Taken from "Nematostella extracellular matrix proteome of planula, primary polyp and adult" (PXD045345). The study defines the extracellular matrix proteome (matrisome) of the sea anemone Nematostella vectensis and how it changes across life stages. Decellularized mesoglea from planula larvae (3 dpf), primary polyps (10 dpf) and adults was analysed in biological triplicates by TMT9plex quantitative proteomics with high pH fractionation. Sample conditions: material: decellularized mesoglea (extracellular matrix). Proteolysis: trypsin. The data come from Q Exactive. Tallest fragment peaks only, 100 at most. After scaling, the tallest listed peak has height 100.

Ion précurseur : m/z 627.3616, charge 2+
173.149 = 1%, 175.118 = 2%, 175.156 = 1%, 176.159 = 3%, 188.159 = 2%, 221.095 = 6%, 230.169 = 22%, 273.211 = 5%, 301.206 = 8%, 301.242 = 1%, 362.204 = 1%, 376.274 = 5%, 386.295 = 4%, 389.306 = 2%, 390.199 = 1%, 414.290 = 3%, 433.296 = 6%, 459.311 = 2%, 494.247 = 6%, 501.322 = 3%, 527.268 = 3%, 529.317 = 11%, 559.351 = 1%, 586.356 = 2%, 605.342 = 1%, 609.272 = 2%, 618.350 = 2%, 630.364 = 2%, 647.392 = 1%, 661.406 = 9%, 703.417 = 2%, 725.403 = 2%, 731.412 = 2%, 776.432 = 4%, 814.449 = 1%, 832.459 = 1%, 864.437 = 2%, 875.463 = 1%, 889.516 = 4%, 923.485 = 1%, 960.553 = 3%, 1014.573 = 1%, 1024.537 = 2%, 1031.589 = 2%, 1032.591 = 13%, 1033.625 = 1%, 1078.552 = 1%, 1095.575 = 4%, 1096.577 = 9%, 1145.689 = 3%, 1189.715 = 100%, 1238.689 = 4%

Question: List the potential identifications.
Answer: (+229.16)-AIDTTM(+15.99)K(+229.16)
Chance of being right: 0.99
Alternatives: none close

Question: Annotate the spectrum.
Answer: 230.169 is tag ion, 273.211 is a1, 301.206 is b1, 376.274 is y1, 386.295 is a2, 414.290 is b2, 459.311 is y2-CH4SO, 501.322 is a3, 529.317 is b3, 618.350 is parent-H2O²⁺, 630.364 is b4, 661.406 is y4-CH4SO, 703.417 is a5, 725.403 is y4, 731.412 is b5, 776.432 is y5-CH4SO, 814.449 is b6-CH4SO, 889.516 is y6-CH4SO

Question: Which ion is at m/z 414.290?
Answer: The annotation at m/z 414.290 is b2, which stands for the first 2 residues (AI), charge 1+.